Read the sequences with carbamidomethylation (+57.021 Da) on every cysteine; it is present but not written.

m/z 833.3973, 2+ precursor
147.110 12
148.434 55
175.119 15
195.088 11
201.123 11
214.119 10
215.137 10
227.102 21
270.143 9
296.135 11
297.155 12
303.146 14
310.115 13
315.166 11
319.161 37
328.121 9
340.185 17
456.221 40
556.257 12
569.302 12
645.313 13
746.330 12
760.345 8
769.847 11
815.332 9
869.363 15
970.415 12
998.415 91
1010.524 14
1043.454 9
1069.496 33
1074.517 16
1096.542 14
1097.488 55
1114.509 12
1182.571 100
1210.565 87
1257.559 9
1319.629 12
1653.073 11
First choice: YREQYEEVLHGDK 0.99
Mods: none
Molecular formula: C73H108N20O25
Calculated monoisotopic mass: 1664.7794 Da
Intensity explained: 58%
Backbone bonds with an ion: 6 of 12
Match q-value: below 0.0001
Protein match: Uncharacterized protein (g.21069, A0A1B6ENF8)
Position in protein: 54-66
Annotated peaks: 195.088 is HG internal; 303.146 is b2-NH3; 310.115 is HGD internal; 319.161 is y3; 456.221 is y4; 569.302 is y5; 760.345 is b12++; 869.363 is b6; 998.415 is b7; 1069.496 is a8; 1097.488 is b8; 1182.571 is a9; 1210.565 is b9

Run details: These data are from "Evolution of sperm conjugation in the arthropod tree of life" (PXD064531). Experimental condition: organism: Cuerna striata; material: spermatostyles (pooled from several males); extract: SDS-PAGE gel slice, in-gel tryptic digest; fraction: gel slice 2. Proteins were digested with trypsin. The measurements were made on Orbitrap Fusion Lumos.